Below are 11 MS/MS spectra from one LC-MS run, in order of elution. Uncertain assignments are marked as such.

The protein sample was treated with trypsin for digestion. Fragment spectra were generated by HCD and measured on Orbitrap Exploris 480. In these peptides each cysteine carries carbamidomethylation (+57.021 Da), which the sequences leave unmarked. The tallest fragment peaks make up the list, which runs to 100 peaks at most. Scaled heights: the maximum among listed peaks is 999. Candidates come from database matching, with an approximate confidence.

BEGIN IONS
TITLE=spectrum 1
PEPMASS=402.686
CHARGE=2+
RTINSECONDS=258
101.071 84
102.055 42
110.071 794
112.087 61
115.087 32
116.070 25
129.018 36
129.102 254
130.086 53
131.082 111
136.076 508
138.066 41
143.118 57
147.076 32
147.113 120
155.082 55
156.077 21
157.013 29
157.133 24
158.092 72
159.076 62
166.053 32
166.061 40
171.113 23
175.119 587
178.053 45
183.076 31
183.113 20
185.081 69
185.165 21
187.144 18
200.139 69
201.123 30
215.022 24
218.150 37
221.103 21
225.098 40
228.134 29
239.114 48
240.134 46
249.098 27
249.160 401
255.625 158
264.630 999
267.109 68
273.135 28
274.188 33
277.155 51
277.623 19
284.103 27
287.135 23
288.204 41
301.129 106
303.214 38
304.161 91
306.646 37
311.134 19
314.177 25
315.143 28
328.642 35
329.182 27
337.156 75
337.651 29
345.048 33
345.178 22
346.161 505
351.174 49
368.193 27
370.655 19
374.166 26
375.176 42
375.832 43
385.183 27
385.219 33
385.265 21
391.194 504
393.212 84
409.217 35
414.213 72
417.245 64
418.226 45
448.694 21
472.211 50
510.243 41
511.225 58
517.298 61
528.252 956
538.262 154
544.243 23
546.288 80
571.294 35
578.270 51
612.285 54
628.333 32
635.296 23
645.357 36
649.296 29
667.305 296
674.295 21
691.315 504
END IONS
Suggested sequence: none found

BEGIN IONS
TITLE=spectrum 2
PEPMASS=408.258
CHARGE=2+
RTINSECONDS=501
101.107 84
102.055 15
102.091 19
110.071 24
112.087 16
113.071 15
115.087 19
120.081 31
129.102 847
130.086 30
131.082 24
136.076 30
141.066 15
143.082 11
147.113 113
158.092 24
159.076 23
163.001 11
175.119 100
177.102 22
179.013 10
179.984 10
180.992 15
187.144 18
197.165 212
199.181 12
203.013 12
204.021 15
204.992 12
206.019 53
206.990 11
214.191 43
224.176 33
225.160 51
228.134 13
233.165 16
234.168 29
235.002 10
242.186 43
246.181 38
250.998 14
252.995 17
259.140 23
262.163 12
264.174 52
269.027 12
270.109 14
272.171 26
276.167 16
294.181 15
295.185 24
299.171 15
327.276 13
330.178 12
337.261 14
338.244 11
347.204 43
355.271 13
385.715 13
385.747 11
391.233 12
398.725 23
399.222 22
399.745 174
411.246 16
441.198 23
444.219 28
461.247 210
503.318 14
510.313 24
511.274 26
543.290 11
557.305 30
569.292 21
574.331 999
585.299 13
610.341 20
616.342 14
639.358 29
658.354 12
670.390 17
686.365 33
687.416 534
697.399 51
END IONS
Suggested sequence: KILNATR (0.98)
Peak assignments: a1+ = 101.107; R-NH3 immonium = 112.087; y1-NH3+ = 158.092; y1+ = 175.119; a2+ = 214.191; b2-H2O+ = 224.176; b2-NH3+ = 225.160; int(LN) = 228.134; b2+ = 242.186; y2-NH3+ = 259.140; b5-NH3++ = 262.163; y2+ = 276.167; int(LNA) = 299.171; a3+ = 327.276; y3-NH3+ = 330.178; b3-H2O+ = 337.261; b3-NH3+ = 338.244; y3+ = 347.204; b3+ = 355.271; p-NH3++ = 399.745; y4-NH3+ = 444.219; y4+ = 461.247; y5-NH3+ = 557.305; y5+ = 574.331; y6-NH3+ = 670.390; y6+ = 687.416

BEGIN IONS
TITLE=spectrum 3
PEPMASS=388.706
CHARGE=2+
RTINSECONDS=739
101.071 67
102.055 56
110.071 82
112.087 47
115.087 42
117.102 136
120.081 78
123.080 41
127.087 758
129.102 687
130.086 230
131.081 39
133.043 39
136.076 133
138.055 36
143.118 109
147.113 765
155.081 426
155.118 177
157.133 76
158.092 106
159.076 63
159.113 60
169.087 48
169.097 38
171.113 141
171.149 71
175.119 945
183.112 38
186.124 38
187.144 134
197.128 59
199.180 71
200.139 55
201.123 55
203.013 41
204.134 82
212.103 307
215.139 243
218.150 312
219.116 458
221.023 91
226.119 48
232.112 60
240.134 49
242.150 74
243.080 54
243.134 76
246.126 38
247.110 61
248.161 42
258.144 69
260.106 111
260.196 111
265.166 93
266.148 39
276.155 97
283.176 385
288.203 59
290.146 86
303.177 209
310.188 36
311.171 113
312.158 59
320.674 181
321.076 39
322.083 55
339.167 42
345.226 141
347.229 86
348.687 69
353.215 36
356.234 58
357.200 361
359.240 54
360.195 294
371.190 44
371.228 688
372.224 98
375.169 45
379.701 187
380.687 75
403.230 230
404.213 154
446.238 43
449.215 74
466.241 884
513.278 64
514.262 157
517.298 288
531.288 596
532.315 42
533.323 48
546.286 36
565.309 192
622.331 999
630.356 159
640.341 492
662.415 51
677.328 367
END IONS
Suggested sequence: GPGVYGAR (0.90)
Peak assignments: R-NH3 immonium = 112.087; a2+ = 127.087; Y immonium = 136.076; b2+ = 155.081; y1-NH3+ = 158.092; y1+ = 175.119; b3+ = 212.103; a4+ = 283.176; y3+ = 303.177; b4+ = 311.171; y7++ = 360.195; p-H2O++ = 379.701; y4-NH3+ = 449.215; y4+ = 466.241; y5+ = 565.309; y6+ = 622.331

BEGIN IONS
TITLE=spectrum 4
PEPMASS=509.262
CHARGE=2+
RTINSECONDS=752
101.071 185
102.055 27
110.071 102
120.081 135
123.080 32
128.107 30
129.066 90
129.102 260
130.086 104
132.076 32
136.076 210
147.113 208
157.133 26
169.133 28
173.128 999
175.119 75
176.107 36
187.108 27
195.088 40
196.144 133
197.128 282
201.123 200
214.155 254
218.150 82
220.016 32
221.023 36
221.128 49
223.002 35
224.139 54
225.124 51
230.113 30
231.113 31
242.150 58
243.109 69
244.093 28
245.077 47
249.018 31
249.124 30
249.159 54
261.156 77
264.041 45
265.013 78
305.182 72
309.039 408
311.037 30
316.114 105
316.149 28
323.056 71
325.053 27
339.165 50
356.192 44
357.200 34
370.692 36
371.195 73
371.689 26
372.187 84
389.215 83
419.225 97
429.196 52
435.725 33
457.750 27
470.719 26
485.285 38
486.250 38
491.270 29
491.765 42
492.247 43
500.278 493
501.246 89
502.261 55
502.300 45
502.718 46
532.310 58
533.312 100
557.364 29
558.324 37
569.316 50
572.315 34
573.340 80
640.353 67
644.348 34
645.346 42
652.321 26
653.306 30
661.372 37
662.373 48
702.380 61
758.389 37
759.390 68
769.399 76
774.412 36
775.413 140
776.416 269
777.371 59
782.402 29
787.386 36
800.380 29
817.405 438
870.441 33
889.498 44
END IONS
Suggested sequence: ISDLAEQNK (0.70); else anything else (0.30)
Peak assignments: Q immonium = 101.071; E immonium = 102.055; y1-H2O+ = 129.102; y1-NH3+ = 130.086; y1+ = 147.113; a2+ = 173.128; b2+ = 201.123; y2+ = 261.156; b3+ = 316.149; y3-NH3+ = 372.187; y3+ = 389.215; int(DLAE) = 429.196; y6+ = 702.380; y7-NH3+ = 800.380; y7+ = 817.405

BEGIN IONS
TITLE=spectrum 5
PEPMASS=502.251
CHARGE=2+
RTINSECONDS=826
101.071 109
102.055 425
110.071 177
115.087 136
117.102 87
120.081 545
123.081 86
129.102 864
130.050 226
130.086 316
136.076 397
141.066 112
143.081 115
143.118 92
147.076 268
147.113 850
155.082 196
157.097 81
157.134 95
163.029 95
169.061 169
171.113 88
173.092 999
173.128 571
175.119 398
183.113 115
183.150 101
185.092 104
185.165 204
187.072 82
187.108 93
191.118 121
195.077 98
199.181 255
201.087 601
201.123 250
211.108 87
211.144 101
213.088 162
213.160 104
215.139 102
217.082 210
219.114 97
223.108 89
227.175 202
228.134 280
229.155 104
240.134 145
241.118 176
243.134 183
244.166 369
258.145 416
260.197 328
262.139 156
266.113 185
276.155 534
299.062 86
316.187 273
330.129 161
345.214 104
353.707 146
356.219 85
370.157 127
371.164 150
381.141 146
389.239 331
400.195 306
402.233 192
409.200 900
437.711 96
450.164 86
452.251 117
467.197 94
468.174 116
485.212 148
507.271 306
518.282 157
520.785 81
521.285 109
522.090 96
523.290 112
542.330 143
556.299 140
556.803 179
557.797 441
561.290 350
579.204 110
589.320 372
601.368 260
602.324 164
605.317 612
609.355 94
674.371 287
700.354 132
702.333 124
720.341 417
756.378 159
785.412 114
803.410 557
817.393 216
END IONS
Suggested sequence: AEELSETPK (0.85); else anything else (0.15)
Peak assignments: E immonium = 102.055; y1-H2O+ = 129.102; y1-NH3+ = 130.086; y1+ = 147.113; a2+ = 173.092; b2+ = 201.087; y2+ = 244.166; b3+ = 330.129; y3+ = 345.214; y5+ = 561.290; y6+ = 674.371; y7-H2O+ = 785.412; y7+ = 803.410

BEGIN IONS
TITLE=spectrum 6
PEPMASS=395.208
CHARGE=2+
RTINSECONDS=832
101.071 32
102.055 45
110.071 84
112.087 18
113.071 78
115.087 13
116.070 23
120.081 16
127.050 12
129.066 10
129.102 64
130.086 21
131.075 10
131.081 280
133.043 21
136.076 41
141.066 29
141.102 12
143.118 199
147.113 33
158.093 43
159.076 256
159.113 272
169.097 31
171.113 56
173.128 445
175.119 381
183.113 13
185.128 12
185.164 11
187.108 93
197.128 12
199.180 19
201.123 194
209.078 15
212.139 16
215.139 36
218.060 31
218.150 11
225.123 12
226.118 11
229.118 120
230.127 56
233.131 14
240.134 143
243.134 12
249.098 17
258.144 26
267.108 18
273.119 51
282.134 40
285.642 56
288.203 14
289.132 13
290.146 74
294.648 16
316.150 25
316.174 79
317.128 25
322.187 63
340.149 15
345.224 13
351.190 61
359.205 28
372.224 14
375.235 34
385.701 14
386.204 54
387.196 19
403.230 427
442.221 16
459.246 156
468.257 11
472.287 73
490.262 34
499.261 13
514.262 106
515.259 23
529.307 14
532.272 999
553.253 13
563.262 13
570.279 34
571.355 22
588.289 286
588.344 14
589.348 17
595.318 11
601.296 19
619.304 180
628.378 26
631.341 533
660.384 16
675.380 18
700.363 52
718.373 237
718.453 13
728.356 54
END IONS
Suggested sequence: ASVEIDR (0.95)
Peak assignments: E immonium = 102.055; R-NH3 immonium = 112.087; a2+ = 131.081; b2-H2O+ = 141.066; y1-NH3+ = 158.093; b2+ = 159.076; int(SV-CO) = 159.113; int(SV-H2O) = 169.097; y1+ = 175.119; int(SV) = 187.108; int(VE-CO) = 201.123; int(EI-CO) = 215.139; int(EI-H2O) = 225.123; int(VE) = 229.118; b3-H2O+ = 240.134; int(EI) = 243.134; b3+ = 258.144; y2-NH3+ = 273.119; y2+ = 290.146; int(SVE) = 316.150; y5++ = 316.174; p-H2O++ = 386.204; y3+ = 403.230; y4-H2O+ = 514.262; y4+ = 532.272; y5+ = 631.341; y6-H2O+ = 700.363; y6+ = 718.373

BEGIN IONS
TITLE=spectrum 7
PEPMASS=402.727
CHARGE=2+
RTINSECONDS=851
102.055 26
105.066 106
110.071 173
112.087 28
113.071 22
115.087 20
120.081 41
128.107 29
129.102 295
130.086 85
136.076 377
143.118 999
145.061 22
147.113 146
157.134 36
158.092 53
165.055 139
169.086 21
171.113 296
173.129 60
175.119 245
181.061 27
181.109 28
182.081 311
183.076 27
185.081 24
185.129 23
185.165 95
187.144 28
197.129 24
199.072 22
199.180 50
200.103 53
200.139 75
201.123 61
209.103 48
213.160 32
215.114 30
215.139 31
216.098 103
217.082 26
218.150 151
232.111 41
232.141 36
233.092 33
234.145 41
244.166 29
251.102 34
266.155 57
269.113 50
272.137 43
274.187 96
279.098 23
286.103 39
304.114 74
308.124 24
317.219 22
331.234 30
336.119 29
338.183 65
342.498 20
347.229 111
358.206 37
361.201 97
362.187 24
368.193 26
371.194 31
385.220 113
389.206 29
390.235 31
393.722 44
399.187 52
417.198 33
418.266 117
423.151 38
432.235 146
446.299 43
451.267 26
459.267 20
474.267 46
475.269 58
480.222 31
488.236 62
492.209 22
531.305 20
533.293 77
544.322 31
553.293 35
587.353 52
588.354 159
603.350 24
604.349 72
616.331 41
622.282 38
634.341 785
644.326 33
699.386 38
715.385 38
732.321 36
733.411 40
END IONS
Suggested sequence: AVTDSLAK (0.99)
Peak assignments: y1-H2O+ = 129.102; y1-NH3+ = 130.086; a2+ = 143.118; y1+ = 147.113; b2+ = 171.113; y2-H2O+ = 200.139; y2-NH3+ = 201.123; y2+ = 218.150; a3+ = 244.166; int(TDS-H2O) = 286.103; int(TDS) = 304.114; y3+ = 331.234; y7-H2O++ = 358.206; p-H2O++ = 393.722; int(TDSL) = 417.198; y4+ = 418.266; y5+ = 533.293; y6-H2O+ = 616.331; y6+ = 634.341; y7+ = 733.411

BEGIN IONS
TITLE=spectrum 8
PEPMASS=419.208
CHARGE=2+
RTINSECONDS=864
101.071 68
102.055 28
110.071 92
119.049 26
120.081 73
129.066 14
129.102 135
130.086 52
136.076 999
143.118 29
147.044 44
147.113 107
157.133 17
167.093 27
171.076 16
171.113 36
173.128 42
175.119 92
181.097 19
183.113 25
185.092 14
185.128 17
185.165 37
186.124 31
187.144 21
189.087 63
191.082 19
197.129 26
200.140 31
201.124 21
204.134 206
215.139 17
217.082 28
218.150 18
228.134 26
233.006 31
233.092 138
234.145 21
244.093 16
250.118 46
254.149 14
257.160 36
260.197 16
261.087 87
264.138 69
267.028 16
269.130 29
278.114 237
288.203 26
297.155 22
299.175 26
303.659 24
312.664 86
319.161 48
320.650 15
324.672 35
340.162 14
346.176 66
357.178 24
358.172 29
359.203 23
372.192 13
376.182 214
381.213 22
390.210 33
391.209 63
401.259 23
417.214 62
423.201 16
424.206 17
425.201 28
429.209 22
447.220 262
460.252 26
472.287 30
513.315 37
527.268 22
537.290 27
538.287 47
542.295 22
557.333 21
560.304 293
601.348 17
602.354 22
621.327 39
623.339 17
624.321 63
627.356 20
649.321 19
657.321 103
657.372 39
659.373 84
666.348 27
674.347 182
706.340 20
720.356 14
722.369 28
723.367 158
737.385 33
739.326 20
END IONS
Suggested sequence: unidentified

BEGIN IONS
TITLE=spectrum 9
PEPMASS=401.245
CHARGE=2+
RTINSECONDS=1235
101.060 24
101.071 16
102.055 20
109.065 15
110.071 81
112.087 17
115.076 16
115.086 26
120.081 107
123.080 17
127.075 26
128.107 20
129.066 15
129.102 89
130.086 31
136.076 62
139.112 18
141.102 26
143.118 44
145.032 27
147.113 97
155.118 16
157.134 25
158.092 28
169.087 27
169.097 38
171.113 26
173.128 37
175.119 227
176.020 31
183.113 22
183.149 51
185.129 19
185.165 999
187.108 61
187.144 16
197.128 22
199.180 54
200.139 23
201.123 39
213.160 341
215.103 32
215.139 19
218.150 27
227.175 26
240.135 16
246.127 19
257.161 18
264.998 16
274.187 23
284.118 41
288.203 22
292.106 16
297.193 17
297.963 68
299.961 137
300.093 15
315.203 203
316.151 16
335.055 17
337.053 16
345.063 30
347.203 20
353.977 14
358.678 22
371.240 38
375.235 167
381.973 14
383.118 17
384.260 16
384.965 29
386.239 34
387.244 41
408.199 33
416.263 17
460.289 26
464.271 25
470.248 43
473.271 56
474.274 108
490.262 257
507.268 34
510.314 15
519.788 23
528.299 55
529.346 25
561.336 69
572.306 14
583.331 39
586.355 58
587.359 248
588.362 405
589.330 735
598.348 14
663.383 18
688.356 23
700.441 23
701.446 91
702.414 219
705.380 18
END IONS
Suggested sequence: VLVDTVR (0.95)
Peak assignments: R-NH3 immonium = 112.087; y1-NH3+ = 158.092; int(TV-CO) = 173.128; y1+ = 175.119; int(TV-H2O) = 183.113; a2+ = 185.165; int(VD-CO) = 187.108; int(TV) = 201.123; b2+ = 213.160; int(VD) = 215.103; y2-NH3+ = 257.161; y2+ = 274.187; int(VDT) = 316.151; y3+ = 375.235; y4+ = 490.262; b5+ = 528.299; y5-NH3+ = 572.306; y5+ = 589.330; y6+ = 702.414

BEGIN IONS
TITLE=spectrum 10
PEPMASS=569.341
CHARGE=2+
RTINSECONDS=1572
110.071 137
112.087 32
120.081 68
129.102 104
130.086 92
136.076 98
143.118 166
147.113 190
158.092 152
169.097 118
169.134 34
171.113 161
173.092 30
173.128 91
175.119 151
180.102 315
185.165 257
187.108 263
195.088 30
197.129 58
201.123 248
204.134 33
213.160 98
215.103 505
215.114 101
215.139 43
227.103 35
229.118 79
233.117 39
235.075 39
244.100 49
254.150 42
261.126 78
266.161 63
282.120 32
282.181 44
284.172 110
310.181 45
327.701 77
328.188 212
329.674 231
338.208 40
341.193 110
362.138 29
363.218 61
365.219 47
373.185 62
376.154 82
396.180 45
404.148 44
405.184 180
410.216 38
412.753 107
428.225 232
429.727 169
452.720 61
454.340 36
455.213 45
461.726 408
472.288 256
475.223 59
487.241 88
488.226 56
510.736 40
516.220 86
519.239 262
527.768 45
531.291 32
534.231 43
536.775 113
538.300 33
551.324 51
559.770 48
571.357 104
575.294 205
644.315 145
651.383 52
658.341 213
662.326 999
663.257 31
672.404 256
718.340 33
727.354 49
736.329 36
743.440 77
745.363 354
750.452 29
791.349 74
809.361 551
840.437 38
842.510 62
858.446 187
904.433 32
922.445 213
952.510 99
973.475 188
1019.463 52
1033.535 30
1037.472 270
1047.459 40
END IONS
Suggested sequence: unidentified
Some peaks fit a peptide that may have been co-isolated: VDLM(ox)SFSGHK, charge 2, m/z 568.77; its peaks: y1+ = 147.113; b2+ = 215.103; y2+ = 284.172; b3+ = 328.188; y3+ = 341.193; y4+ = 428.225; b4+ = 475.223; y5+ = 575.294; y6+ = 662.326; y7+ = 809.361; y8+ = 922.445; y9+ = 1037.472

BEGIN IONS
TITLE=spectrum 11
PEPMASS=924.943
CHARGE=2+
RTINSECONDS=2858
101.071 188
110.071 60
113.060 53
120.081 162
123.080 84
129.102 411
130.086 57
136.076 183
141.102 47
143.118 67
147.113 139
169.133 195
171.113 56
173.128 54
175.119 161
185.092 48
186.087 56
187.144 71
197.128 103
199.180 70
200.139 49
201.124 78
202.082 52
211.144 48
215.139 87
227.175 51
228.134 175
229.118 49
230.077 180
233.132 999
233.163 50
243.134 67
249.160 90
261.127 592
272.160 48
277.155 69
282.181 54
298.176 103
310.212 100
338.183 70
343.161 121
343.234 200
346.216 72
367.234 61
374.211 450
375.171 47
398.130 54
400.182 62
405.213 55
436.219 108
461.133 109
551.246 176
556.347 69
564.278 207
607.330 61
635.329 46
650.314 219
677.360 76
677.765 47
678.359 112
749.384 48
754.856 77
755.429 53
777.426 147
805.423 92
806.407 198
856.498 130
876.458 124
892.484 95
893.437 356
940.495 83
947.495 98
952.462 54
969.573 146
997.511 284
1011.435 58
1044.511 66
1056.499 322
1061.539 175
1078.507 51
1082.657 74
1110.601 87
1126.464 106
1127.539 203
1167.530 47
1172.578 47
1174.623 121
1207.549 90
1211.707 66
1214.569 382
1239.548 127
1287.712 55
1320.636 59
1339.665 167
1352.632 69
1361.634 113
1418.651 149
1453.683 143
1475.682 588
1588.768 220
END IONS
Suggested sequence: unidentified
Some peaks fit a peptide that may have been co-isolated: SPLVTLLDADADAETYR, charge 2, m/z 925.46; its peaks: y1+ = 175.119; b2+ = 185.092; b3+ = 298.176; y2+ = 338.183; y9+ = 1011.435; y10+ = 1126.464; y11+ = 1239.548; y12+ = 1352.632; y13+ = 1453.683